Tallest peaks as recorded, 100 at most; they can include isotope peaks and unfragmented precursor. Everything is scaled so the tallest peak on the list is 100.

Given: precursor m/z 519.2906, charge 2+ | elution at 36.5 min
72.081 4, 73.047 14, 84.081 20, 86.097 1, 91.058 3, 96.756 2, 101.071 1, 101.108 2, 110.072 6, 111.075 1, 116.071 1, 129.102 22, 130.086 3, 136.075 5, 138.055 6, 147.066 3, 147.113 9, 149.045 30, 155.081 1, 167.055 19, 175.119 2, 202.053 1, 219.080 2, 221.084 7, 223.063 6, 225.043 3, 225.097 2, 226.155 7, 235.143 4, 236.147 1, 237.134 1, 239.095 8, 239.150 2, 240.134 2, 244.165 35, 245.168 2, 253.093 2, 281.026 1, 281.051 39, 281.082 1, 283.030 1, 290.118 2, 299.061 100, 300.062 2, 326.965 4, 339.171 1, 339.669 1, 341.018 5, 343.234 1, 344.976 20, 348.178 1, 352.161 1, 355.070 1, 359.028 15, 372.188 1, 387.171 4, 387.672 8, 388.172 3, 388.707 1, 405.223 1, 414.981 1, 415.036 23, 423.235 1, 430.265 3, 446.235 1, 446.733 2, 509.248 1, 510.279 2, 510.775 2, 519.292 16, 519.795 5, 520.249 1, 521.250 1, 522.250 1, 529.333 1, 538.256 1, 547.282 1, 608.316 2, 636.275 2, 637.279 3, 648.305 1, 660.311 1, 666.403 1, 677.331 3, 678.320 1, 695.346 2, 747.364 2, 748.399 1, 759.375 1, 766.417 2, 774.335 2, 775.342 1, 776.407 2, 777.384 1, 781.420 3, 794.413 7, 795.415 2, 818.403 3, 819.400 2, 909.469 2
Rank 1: KQDHVSVPK
P(correct): 0.99
Elemental formula: C45H76N14O14
Calculated monoisotopic mass: 1036.5665 Da
Error: +0.1 ppm
Explained intensity: 32%
Bonds covered: 8 of 8
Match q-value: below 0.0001
Order not fixed by the main ion series: none
Assigned peaks:
72.081 immonium V
84.081 immonium K-NH3
101.071 immonium Q
101.108 a1
110.072 immonium H
111.075 immonium H 13C
129.102 y1-H2O
130.086 y1-NH3
147.113 y1
226.155 y2-H2O
239.150 b2-H2O
240.134 b2-NH3
244.165 y2
245.168 y2 13C
339.171 b6-H2O²⁺
339.669 b6-H2O²⁺ 13C
343.234 y3
348.178 b6²⁺
372.188 b3
388.707 b7-H2O²⁺
430.265 y4
446.235 b8²⁺
446.733 y8-NH3²⁺
509.248 b4
510.279 prec-H2O²⁺
510.775 prec-NH3²⁺
519.292 prec²⁺
519.795 prec²⁺ 13C
529.333 y5
608.316 b5
677.331 b6-H2O
678.320 b6-NH3
695.346 b6
766.417 a7
776.407 b7-H2O
777.384 b7-NH3
781.420 y7
794.413 b7
795.415 b7 13C
909.469 y8
Likely co-fragmented peptide: AM(ox)AAEAEATR, 2+, precursor 518.74. Ions: y1 175.119, b2 219.080, b3 290.118, y5 547.282, y7 747.364, y8 818.403

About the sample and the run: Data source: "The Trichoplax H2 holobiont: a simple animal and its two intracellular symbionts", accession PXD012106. Taxonomy: Trichoplax sp. H2. Experimental condition: material: whole animals. Protease: trypsin. Fragmentation by HCD; spectra measured on Q Exactive.